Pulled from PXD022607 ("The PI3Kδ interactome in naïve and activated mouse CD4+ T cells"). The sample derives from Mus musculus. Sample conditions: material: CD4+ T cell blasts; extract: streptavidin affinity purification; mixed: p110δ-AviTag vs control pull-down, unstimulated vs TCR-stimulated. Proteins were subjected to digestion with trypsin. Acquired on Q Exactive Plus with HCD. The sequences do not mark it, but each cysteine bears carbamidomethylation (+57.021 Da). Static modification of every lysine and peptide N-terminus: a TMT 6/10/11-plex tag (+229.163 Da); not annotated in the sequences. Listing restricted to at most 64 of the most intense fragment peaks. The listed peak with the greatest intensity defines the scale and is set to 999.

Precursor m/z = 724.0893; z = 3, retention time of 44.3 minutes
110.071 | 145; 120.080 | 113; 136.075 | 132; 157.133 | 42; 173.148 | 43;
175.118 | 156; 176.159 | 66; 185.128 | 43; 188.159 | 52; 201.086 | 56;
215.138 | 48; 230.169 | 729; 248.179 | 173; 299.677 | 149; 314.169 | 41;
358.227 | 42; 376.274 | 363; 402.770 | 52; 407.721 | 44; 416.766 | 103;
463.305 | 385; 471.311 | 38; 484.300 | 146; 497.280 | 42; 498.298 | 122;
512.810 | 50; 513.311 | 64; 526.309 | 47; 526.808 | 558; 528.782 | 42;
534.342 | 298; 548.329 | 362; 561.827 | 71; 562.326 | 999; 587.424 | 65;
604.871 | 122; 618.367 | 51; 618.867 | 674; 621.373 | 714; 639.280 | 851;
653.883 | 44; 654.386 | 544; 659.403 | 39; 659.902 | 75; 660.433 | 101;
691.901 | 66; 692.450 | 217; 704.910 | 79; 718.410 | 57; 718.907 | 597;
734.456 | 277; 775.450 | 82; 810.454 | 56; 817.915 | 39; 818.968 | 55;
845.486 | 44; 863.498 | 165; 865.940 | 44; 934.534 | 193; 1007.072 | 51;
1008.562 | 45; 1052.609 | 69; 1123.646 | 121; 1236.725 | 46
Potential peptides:
#1 KTGSYGALAEISASK [secure]
Formula: C88[13C]12H167N20[15N]3O29; Precursor mass error: -7.0 ppm; Explained intensity: 67%; Protein: Protein phosphatase 1 regulatory subunit 12A (Ppp1r12a, Q9DBR7); Residues: 442-456
What each peak is:
| m/z | ion |
|---|---|
| 136.08 | Y immonium |
| 157.13 | AL-28 internal |
| 185.13 | AL internal |
| 201.09 | AE internal |
| 230.17 | intact tag |
| 314.17 | LAE internal |
| 376.27 | y1 |
| 416.77 | b4(2+) |
| 463.31 | y2 |
| 498.30 | b5(2+) |
| 526.81 | b6(2+) |
| 534.34 | y3 |
| 562.33 | b7(2+) |
| 587.42 | b1 |
| 618.87 | b8(2+) |
| 621.37 | y4 |
| 654.39 | b9(2+) |
| 718.41 | precursor-17(3+) |
| 718.91 | b10(2+) |
| 734.46 | y5 |
| 775.45 | b11(2+) |
| 810.45 | b12-17(2+) |
| 818.97 | b12(2+) |
| 845.49 | y6-18 |
| 863.50 | y6 |
| 934.53 | y7 |
| 1052.61 | b6 |
| 1123.65 | b7 |
| 1236.73 | b8 |